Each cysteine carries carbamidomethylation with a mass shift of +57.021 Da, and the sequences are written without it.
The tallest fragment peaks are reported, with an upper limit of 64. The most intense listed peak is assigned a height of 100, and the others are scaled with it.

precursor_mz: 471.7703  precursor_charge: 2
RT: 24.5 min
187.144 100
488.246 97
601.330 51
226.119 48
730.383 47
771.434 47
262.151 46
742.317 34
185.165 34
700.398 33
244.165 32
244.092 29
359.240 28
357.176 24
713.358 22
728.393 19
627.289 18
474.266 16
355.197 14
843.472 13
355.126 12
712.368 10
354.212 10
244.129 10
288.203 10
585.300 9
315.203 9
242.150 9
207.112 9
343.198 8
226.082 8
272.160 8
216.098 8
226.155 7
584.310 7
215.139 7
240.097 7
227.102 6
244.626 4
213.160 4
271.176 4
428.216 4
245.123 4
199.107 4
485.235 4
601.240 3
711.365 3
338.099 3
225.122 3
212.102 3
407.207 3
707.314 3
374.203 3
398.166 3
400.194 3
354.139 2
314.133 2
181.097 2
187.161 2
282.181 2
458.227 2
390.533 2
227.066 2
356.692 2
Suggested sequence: VLQQDALR 99%
PTMs: none
Chemical formula: C40H71N13O13
Mass error: -3.6 ppm
Explained intensity: 21%
Backbone bonds with an ion: 5 of 7
Residues whose order the peaks leave open: L7-R8
Assignments:
- 288.203: y2
- 359.240: y3
- 474.266: y4
- 730.383: y6
- 843.472: y7
- 213.160: b2
- 271.176: y2-NH3
- 585.300: y5-NH3
- 712.368: y6-H2O
- 713.358: y6-NH3
- 356.692: y6-H2O(2+)
- 185.165: a2
- 428.216: QDAL internal
- 485.235: LQQD internal

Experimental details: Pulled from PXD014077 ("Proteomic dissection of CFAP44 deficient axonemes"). Biological source: Leishmania mexicana MHOM/GT/2001/U1103. Experimental condition: strain: MHOM/GT/2001/U1103 Cas9 T7; material: flagellar skeletons (axonemes) of promastigotes; genotype: parental (Cas9 T7); extract: detergent- and salt-insoluble flagellar skeleton fraction. The protease used was trypsin. The fragmentation method was HCD, and the measurements were made on Q Exactive.